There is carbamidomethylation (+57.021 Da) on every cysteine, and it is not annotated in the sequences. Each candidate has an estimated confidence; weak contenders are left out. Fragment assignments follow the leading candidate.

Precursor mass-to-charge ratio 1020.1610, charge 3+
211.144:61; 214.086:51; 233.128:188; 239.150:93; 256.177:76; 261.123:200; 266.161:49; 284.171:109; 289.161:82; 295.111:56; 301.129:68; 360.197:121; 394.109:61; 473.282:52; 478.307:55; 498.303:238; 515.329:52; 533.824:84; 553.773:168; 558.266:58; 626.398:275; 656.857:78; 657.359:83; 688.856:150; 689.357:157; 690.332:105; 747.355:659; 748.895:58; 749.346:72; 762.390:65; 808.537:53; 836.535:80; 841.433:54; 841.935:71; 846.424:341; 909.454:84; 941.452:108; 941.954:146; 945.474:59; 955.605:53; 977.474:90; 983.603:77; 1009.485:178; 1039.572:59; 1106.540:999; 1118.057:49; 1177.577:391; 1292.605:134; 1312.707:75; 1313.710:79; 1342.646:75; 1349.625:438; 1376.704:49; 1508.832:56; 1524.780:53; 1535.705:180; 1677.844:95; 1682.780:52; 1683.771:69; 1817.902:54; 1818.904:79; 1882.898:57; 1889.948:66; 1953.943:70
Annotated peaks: 289.161 is y3 +GGR | 360.197 is y4 +A | 473.282 is y5 +I | 690.332 is y7 +GC | 747.355 is y8 +G | 846.424 is y9 +V | 1009.485 is y10 +Y | 1106.540 is y11 +P | 553.773 is y11++ | 1177.577 is y12 +A | 1292.605 is y13 +D | 1349.625 is y14 +G | 1535.705 is y15 +W | 1682.780 is y16 +F | 256.177 is b2 +VR | 498.303 is b4 +LE | 626.398 is b5 +K | 836.535 is b7 +PL | 983.603 is b8 +F | 1376.704 is b11 +MM[+15.9949]D | 688.856 is b11++ | 762.390 is b12++ +F | 941.452 is b15++ +WGD | 239.150 is b2-NH3 | 1312.707 is b11-CH4SO | 1817.902 is b15-CH4SO | 808.537 is a7 | 955.605 is a8 | 211.144 is int. PL | 233.128 is int. PY-CO | 261.123 is int. PY | 394.109 is int. MM[+15.9949]D | 689.357 is b11++ M+1 | 941.954 is b15++ M+1 | 1313.710 is b11-CH4SO M+1 | 1683.771 is y16 M+1 | 1818.904 is b15-CH4SO M+1
Peptide matches:
- VRLEKPLFMM[+15.9949]DFWGDAPYVGGCIAGGR (0.50)
- VRLEKPLFM[+15.9949]MDFWGDAPYVGGCIAGGR (0.50)
Species: Coprothermobacter proteolyticus

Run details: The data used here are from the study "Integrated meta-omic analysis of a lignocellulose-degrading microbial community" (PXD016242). Sample details: organism: SEM1b microbial consortium (Ruminiclostridium thermocellum, Coprothermobacter proteolyticus, Methanothermobacter thermautotrophicus and others); material: cells from culture; medium: spruce cellulose medium; time: 18 h. Peptides were generated by digestion with trypsin. Instrument: Q Exactive; fragmentation: HCD.